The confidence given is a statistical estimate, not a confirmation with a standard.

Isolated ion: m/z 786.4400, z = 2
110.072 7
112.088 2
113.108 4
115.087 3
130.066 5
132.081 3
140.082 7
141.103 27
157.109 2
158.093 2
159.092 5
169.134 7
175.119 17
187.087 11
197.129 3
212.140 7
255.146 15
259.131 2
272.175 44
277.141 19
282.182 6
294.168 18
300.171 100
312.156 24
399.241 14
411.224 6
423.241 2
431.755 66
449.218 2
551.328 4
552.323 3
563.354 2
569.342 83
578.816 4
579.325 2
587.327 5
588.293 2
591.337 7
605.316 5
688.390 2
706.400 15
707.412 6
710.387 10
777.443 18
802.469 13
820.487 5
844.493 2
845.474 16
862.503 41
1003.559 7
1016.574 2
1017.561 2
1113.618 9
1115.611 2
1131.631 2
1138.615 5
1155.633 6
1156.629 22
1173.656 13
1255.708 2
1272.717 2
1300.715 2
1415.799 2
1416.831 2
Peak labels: {"y1 +R": 175.119, "y2 +P": 272.175, "y5 +PSL": 569.342, "y7 +HR": 862.503, "y7^2": 431.755, "y10 +PVD": 1173.656, "y10^2": 587.327, "y11 +V": 1272.717, "b2 +IW": 300.171, "b3 +V": 399.241, "b6 +PVD": 710.387, "b8 +HR": 1003.559, "b11 +PSL": 1300.715, "y1-H2O": 157.109, "y1-NH3": 158.093, "y2-NH3": 255.146, "y5-H2O": 551.328, "y5-NH3": 552.323, "y7-H2O": 844.493, "y7-NH3": 845.474, "y7-NH3^2": 423.241, "y10-H2O": 1155.633, "y10-NH3": 1156.629, "y10-NH3^2": 578.816, "y11-NH3": 1255.708, "p-H2O^2": 777.443, "internal-VP-CO": 169.134, "internal-VP": 197.129, "internal-HR": 294.168, "internal-PVD": 312.156, "internal-VPVD": 411.224, "internal-PVDH": 449.218, "internal-PVDHR": 605.316, "immonium H": 110.072, "immonium R-NH3": 112.088, "immonium W": 159.092}
Hits:
* IWVPVDHRPSLPR - 90%
PTMs: none
Calculated monoisotopic mass: 1570.8732 Da
Precursor error: -4.9 ppm
Intensity explained: 77%
Backbone bonds with an ion: 6 of 12
From protein: 6-phosphofructo-2-kinase/fructose-2,6-bisphosphatase 3 (PFKFB3, Q16875)
Residues: 13-25
Organism: Homo sapiens
Residues the ladder does not order: I1-W2, P4-D6, H7-R8, P9-L11

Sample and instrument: Sample: Homo sapiens. Protease used: trypsin. Fragmented by HCD.